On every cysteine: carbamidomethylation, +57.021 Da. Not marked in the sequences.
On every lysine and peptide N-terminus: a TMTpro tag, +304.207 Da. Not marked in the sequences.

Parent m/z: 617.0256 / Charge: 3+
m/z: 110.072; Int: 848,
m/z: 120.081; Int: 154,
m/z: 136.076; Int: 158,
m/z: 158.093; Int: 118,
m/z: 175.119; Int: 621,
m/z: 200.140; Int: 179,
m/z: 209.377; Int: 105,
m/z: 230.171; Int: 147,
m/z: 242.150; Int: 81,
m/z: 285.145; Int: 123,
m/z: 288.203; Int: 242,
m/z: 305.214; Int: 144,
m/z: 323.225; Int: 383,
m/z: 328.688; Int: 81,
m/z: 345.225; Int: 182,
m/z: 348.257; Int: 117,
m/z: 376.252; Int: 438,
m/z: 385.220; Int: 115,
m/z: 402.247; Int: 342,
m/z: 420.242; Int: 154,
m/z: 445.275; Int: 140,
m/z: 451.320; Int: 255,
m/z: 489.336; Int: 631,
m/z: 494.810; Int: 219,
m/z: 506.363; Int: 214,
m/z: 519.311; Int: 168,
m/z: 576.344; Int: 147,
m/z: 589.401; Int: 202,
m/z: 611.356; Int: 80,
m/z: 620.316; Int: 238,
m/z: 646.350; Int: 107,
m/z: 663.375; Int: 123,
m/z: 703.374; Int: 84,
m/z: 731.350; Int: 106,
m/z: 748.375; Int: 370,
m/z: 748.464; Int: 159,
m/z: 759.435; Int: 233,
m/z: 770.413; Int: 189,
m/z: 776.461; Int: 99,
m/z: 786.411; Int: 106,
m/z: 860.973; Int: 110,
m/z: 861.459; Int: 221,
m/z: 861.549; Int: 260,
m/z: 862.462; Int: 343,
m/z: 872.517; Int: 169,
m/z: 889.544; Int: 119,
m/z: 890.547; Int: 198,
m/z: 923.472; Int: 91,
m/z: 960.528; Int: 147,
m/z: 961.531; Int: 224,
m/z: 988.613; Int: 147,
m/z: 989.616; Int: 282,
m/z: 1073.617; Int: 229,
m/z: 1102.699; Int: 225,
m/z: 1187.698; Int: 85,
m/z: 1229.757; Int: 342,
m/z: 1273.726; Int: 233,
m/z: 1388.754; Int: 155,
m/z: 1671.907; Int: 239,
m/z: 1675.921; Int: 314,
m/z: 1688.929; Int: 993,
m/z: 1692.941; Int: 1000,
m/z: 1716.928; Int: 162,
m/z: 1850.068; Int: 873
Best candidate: RDSLLVIQW(+31.99)NIR
Posterior probability: 0.90
Modifications: dioxidation on W9; Mass error: +0.4 ppm; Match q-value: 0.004; Protein: Myosin-7 (MYH7, P12883); Taxon: Homo sapiens; Observed mass: 1848.055 Da
Peaks accounted for:
y_1-NH3+: 158.093
y_1+: 175.119
y_2+: 288.203
whole tag: 305.214
y_3-NH3+: 385.220
y_3+: 402.247
b_5++: 445.275
b_6++: 494.810
b_2+: 576.344
prec-NH3+++: 611.356
y_4+: 620.316
b_3-NH3+: 646.350
b_3+: 663.375
y_5-NH3+: 731.350
y_5+: 748.375
a_4+: 748.464
b_4-NH3+: 759.435
b_4+: 776.461
y_6+: 861.459
a_5+: 861.549
b_5-NH3+: 872.517
b_5+: 889.544
y_7+: 960.528
b_6+: 988.613
y_8+: 1073.617
b_8+: 1229.757
y_10+: 1273.726
y_11+: 1388.754

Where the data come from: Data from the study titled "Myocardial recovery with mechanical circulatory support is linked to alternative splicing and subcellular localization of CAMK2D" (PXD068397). Sample source (organism): Homo sapiens. The proteins underwent trypsin digestion. Instrument for these spectra: Q Exactive HF-X. Fragment peaks have been charge-reduced to 1+ wherever their charge could be determined.